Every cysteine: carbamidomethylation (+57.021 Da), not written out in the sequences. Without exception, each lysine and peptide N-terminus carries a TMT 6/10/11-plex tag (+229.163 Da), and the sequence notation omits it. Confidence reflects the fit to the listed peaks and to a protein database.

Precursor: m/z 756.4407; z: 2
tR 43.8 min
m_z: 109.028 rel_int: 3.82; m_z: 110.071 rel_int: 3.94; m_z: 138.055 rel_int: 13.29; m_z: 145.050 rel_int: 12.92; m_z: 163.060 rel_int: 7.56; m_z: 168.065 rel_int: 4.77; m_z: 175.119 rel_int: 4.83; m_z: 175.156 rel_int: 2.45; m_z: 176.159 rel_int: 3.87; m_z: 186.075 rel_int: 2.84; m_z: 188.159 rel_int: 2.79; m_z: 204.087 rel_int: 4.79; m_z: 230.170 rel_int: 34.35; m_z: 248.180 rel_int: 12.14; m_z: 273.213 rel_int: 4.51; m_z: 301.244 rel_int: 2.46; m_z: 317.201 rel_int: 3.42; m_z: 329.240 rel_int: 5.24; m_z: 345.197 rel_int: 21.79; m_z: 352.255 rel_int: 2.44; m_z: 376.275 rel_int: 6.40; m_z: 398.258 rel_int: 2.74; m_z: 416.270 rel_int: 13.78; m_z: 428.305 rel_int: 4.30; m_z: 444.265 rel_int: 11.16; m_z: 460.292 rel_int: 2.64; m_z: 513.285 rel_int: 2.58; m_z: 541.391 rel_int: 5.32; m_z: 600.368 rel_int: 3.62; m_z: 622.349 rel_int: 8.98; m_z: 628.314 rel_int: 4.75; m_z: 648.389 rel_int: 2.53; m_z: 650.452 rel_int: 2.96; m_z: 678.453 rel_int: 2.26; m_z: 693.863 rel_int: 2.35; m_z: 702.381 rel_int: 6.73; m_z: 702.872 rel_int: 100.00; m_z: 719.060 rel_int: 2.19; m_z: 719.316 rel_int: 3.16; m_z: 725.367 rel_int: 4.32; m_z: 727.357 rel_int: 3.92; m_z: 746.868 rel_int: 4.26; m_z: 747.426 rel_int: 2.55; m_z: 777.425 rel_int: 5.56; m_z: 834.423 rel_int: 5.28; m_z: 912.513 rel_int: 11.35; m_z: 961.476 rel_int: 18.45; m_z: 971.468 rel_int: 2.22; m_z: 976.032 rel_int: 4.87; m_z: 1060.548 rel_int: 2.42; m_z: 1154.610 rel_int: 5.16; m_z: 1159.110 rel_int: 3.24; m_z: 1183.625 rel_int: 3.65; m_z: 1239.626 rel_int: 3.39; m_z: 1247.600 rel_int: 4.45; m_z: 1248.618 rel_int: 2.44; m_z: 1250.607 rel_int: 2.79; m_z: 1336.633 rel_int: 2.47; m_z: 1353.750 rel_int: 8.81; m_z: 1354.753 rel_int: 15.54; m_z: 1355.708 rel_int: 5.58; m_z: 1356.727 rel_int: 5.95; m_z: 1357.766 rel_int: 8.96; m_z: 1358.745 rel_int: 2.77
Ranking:
1. VVLHPDHSK with a sodium ion in place of a proton (+21.982 Da) (unlocalised) (40%)
Observed mass: 1510.867 Da
Marked peaks: 110.071 -> imm(H); 230.170 -> tag ion; 301.244 -> a1; 329.240 -> b1; 376.275 -> y1; 428.305 -> b2; 541.391 -> b3; 600.368 -> y3; 650.452 -> a4; 678.453 -> b4; 747.426 -> prec-H2O++; 834.423 -> y5; 912.513 -> b6; 971.468 -> y6; 1183.625 -> y8

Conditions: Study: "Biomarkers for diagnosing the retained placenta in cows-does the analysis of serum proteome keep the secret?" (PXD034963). Taxonomy: Bos taurus. Experimental condition: material: serum; time: 12-24 h after calving; mixed groups: retained placenta and physiologic puerperium samples plus pooled internal standard. The digest was prepared with trypsin. Mass spectrometer: Q Exactive.